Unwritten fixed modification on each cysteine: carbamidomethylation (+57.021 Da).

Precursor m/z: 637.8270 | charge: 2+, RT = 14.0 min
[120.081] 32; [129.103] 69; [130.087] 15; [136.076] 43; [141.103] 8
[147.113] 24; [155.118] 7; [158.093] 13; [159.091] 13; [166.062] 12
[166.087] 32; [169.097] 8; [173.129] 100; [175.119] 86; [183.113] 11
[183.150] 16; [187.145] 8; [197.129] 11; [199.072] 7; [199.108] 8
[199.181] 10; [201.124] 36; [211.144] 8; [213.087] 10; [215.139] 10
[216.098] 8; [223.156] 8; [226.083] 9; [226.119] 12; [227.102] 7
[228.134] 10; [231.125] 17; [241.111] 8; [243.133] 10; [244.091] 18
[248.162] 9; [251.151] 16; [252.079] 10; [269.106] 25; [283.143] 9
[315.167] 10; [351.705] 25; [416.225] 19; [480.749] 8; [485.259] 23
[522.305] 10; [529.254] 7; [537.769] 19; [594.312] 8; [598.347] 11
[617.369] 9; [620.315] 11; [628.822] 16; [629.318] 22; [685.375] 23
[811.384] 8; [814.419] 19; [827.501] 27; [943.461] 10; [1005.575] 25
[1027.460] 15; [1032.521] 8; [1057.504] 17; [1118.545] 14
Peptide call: SLNEESLGNRR - 0.99
Precursor error: +1.5 ppm
Explained intensity: 47%
Backbone bonds with an ion: 6 of 10
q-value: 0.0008
Termini: one end was not made by the enzyme
Peak identities: 173.129 = a2+ | 175.119 = y1+ | 201.124 = b2+ | 351.705 = y6++ | 485.259 = y4-NH3+ | 685.375 = y6-NH3+ | 629.318 = p-NH3++ | 416.225 = y7++ | 537.769 = y9++ | 814.419 = y7-NH3+ | 244.091 = NE internal | 1057.504 = y9-NH3+ | 628.822 = p-H2O++ | 158.093 = y1-NH3+ | 598.347 = y5-NH3+ | 183.113 = b2-H2O+ | 315.167 = b3+ | 943.461 = y8-NH3+ | 228.134 = LN internal | 226.083 = NE-H2O internal | 594.312 = y10++ | 480.749 = y8++ | 216.098 = NE-CO internal | 529.254 = y9-NH3++

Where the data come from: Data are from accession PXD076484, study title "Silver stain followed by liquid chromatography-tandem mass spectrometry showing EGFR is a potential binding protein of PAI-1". The sample comes from Homo sapiens. Experimental condition: strain: Panc-1; material: pancreatic ductal adenocarcinoma cells; treatment: pull-down with bait Flag-PAI-1; extract: anti-Flag immunoprecipitate. Peptides were produced with trypsin as the protease. The mass spectrometer used was Q Exactive Plus, with HCD as the fragmentation method.